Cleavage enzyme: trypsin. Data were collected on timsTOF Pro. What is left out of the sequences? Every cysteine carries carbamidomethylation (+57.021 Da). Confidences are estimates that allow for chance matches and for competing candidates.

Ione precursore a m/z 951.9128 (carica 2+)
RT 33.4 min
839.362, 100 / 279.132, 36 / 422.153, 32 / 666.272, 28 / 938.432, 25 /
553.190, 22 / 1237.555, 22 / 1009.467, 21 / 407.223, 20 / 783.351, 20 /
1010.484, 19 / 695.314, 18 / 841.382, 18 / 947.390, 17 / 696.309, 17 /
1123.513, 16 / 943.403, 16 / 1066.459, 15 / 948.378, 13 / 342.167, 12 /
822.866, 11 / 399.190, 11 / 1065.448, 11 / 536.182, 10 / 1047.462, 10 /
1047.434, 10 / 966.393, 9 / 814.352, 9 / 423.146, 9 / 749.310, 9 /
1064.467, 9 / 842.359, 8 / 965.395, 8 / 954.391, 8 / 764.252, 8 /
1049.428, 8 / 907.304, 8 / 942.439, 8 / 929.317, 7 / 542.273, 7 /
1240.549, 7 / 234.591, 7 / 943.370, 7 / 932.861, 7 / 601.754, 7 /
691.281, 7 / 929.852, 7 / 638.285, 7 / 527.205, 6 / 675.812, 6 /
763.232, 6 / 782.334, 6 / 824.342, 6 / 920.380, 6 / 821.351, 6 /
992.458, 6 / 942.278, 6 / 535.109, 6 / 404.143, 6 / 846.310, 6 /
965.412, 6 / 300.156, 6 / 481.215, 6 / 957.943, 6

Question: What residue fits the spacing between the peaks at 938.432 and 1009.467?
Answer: gap=71.035; residue=alanine (A); residue mass=71.037

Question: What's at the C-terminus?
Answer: Tyrosine, written Y.

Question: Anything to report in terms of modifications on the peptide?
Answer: No, none to report.

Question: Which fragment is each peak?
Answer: {"279.13": "y2 +PY", "407.22": "y3 +K", "695.31": "y5 +CQ", "782.33": "y6 +S", "839.36": "y7 +G", "938.43": "y8 +V", "1009.47": "y9 +A", "1123.51": "y10 +N", "1237.56": "y11 +N", "675.81": "y12²⁺ +L", "822.87": "y14²⁺ +YM", "422.15": "b3 +EEY", "553.19": "b4 +M", "666.27": "b5 +L", "965.40": "b8 +NNA", "1064.47": "b9 +V", "821.35": "y7-H2O", "992.46": "y9-NH3", "814.35": "y14-NH3²⁺", "404.14": "b3-H2O", "947.39": "b8-H2O", "948.38": "b8-NH3", "1047.43": "b9-NH3", "943.40": "prec-NH3²⁺", "966.39": "b8 iso1"}

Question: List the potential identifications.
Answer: EEYMLNNAVGSCQKPY
Est. probability: 99%
Alternatives: none

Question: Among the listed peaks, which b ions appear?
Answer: b3, b4, b5, b8 and b9.